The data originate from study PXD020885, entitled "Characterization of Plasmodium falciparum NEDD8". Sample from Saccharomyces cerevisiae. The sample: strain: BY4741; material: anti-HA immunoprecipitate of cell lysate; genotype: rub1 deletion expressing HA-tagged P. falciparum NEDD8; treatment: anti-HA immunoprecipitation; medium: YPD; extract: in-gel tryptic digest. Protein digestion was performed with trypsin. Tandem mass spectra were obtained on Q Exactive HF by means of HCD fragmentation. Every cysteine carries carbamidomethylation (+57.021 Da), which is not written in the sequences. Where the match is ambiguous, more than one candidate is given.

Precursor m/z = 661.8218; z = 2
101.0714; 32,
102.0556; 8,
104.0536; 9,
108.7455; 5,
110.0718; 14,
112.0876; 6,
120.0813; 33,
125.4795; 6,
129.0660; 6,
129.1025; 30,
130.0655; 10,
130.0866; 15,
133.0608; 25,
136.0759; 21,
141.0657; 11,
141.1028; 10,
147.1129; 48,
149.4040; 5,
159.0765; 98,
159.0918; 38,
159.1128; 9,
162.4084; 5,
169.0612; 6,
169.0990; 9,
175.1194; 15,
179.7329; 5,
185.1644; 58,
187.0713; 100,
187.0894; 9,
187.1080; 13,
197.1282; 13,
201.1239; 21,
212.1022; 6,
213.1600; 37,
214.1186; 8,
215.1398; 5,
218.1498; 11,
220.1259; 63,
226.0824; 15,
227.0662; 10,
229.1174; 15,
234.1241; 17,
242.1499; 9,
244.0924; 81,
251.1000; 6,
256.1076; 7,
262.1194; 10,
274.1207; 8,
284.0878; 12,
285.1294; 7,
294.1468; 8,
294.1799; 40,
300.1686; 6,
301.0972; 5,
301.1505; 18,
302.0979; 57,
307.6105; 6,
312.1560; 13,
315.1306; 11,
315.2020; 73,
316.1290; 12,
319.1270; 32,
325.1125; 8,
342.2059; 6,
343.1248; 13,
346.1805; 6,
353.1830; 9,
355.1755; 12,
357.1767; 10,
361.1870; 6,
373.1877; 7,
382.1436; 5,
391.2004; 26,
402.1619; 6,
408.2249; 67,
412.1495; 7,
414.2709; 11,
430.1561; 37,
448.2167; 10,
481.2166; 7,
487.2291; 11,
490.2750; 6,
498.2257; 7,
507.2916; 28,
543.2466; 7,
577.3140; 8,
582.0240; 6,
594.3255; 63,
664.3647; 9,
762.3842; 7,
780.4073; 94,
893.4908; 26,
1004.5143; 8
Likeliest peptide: DADQIWSVNFK, very high
PTMs: none | Elemental formula: C60H87N15O19 | Monoisotopic mass: 1321.6303 Da | Precursor mass error: -0.9 ppm | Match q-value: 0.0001 | Protein: Cell division control protein 4 (CDC4, P07834) | Residues: 712-722 | Species: Saccharomyces cerevisiae
Identified fragments:
147.1129,y_1+
294.1799,y_2+
408.2249,y_3+
507.2916,y_4+
594.3255,y_5+
780.4073,y_6+
893.4908,y_7+
187.0713,b_2+
302.0979,b_3+
430.1561,b_4+
543.2466,b_5+
129.1025,y_1-H2O+
130.0866,y_1-NH3+
391.2004,y_3-NH3+
762.3842,y_6-H2O+
1004.5143,y_8-NH3+
169.0612,b_2-H2O+
284.0878,b_3-H2O+
412.1495,b_4-H2O+
159.0765,a_2+
402.1619,a_4+
159.1128,int(SV-CO)
169.0990,int(SV-H2O)
187.1080,int(SV)
214.1186,int(VN)
234.1241,int(NF-CO)
242.1499,int(QI)
244.0924,int(DQ)
256.1076,int(WS-H2O)
262.1194,int(NF)
274.1207,int(WS)
300.1686,int(IW)
301.1505,int(SVN)
315.1306,int(ADQ)
355.1755,int(WSV-H2O)
357.1767,int(DQI)
361.1870,int(VNF)
373.1877,int(WSV)
448.2167,int(SVNF)
487.2291,int(WSVN)
101.0714,Q immonium
120.0813,F immonium
159.0918,W immonium